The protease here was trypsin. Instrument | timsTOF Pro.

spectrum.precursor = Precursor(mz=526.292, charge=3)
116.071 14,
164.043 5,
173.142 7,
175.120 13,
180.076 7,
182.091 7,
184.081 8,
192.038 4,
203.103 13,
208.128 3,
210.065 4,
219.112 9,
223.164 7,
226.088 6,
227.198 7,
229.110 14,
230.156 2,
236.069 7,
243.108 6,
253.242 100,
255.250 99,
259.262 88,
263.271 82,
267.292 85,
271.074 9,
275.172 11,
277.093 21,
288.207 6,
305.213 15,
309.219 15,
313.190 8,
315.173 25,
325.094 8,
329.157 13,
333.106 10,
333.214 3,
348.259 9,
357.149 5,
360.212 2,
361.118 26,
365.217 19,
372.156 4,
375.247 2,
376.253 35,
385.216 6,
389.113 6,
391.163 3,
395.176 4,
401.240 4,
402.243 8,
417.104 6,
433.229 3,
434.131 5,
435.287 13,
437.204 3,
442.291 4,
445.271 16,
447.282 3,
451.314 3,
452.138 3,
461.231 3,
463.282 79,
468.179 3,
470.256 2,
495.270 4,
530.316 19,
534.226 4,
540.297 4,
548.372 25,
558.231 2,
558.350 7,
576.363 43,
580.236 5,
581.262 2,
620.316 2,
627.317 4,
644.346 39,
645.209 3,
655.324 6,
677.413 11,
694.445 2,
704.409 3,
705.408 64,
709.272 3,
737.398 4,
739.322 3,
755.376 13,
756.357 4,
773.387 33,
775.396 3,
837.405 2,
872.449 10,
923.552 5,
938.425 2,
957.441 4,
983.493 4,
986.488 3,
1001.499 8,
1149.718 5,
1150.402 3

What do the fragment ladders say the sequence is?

The uncharged mass of the precursor at m/z 526.292 (3+) is 1575.854 Da.

Starting from water plus a proton (19.018), the y series reads from the C-terminus:
y1 175.120: +156.102 = R
y2 288.207: +113.087 = L/I
y3 402.243: +114.036 = N
y5 644.346: +242.103 = a gap consistent with N + Q
y6 773.387: +129.041 = E
y7 872.449: +99.062 = V
y8 1001.499: +129.050 = E
End of the y ladder to MH+: 575.36 = a gap (residues unknown)

b ladder, read from the N-terminal end, beginning with a proton (1.007):
b1 376.253: +375.246 = A with the terminal +304.21
b2 463.282: +87.029 = S
b3 576.363: +113.081 = L/I
b4 705.408: +129.045 = E

From these steps alone: (tmtpro)-ASLEVE{242.103}NLR. Mass does not tell L from I, so L stands for either.

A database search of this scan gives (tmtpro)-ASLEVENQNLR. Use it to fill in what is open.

NQ weighs 242.102, for the gap of 242.103.
Peptide mass: 1575.854 Da (calculated).

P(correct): 99%
Annotated peaks: 175.120 is y1; 288.207 is y2; 305.213 is whole tag; 348.259 is a1; 357.149 is int(NQN); 376.253 is b1; 385.216 is y3-NH3; 402.243 is y3; 435.287 is a2; 445.271 is b2-H2O; 463.282 is b2; 548.372 is a3; 558.350 is b3-H2O; 576.363 is b3; 627.317 is y5-NH3; 644.346 is y5; 677.413 is a4; 705.408 is b4; 755.376 is y6-H2O; 756.357 is y6-NH3; 773.387 is y6; 872.449 is y7; 983.493 is y8-H2O; 1001.499 is y8